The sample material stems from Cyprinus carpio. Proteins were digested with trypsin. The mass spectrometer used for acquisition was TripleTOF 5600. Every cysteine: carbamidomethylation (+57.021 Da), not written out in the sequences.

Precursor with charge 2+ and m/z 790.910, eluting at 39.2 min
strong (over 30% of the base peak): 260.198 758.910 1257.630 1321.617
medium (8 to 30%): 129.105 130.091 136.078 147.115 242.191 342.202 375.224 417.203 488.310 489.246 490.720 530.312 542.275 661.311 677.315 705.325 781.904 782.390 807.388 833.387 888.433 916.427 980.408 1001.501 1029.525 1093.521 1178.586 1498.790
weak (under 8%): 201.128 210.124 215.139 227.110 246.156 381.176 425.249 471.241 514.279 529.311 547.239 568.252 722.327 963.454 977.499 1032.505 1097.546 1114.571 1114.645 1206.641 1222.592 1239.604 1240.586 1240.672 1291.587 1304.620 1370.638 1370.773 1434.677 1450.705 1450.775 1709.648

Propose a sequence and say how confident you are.
QRQEYQM(ox)LLDIK
Confidence: 99%
Also possible: -

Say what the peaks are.
* 136.08 = immonium Y
* 147.12 = y1
* 260.20 = y2
* 342.20 = int LLD
* 375.22 = y3
* 417.20 = b6(2+)
* 488.31 = y4
* 490.72 = b7(2+)
* 542.28 = b4
* 661.31 = b10(2+)
* 705.33 = b5
* 758.91 = parent-CH4SO(2+)
* 781.90 = parent-H2O(2+)
* 782.39 = parent-NH3(2+)
* 833.39 = b6
* 916.43 = b7-CH4SO
* 980.41 = b7
* 1093.52 = b8
* 1257.63 = b10-CH4SO
* 1304.62 = b10-NH3
* 1321.62 = b10
* 1434.68 = b11

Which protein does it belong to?
Keratin 91 (LOC109112079, A0A8C1M4Z8), residues 387 to 398; number of other genes with the same peptide: 2.

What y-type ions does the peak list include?
y1, y2, y3 and y4.

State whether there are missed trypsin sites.
n = 1; after R2.

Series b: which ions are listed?
b4, b5, b6, b7, b8, b10 and b11.